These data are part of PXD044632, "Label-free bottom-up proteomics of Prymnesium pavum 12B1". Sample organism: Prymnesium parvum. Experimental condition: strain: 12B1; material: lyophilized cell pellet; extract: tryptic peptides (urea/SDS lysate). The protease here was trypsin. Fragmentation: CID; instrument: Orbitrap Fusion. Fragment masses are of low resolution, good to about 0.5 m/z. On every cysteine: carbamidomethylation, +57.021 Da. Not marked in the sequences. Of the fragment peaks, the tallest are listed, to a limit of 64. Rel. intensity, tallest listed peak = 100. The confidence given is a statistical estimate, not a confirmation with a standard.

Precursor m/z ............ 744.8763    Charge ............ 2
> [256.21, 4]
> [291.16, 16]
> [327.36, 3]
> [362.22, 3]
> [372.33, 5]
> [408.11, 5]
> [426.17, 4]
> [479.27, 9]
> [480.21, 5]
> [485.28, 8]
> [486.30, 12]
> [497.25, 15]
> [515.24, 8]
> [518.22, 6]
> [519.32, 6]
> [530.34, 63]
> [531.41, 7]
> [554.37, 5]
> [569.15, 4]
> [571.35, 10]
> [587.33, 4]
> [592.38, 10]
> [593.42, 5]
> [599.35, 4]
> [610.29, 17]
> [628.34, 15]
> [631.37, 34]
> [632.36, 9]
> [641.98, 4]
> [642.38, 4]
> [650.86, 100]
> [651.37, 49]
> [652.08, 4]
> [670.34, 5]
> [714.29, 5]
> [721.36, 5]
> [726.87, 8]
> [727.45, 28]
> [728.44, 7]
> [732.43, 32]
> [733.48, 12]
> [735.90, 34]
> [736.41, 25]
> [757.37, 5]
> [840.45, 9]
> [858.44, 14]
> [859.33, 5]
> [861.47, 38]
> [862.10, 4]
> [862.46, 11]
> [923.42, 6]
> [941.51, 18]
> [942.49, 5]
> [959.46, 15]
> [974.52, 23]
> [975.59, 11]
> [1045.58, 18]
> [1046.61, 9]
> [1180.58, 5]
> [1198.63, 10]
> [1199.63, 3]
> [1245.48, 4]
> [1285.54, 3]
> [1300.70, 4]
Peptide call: STPSAALETTPAASGK (prob. 99%)
Modified residues: none; Elemental formula: C62H105N17O25; Intensity explained: 67%; Order taken from the database: S1-T2, P3-A5, P11-A12, G15-K16
Peak assignments: 291.16 -> y(3), 362.22 -> y(4), 426.17 -> b(5)-18, 497.25 -> b(6)-18, 515.24 -> b(6), 530.34 -> y(6), 531.41 -> y(6) isotope, 610.29 -> b(7)-18, 628.34 -> b(7), 631.37 -> y(7), 632.36 -> y(7) isotope, 650.86 -> y(14)^2+, 732.43 -> y(8), 733.48 -> y(8) isotope, 735.90 -> precursor-18^2+, 757.37 -> b(8), 840.45 -> b(9)-18, 858.44 -> b(9), 859.33 -> b(9) isotope, 861.47 -> y(9), 941.51 -> b(10)-18, 959.46 -> b(10), 974.52 -> y(10), 975.59 -> y(10) isotope, 1045.58 -> y(11), 1046.61 -> y(11) isotope, 1180.58 -> b(13)-18, 1198.63 -> b(13), 1199.63 -> b(13) isotope, 1285.54 -> b(14), 1300.70 -> y(14)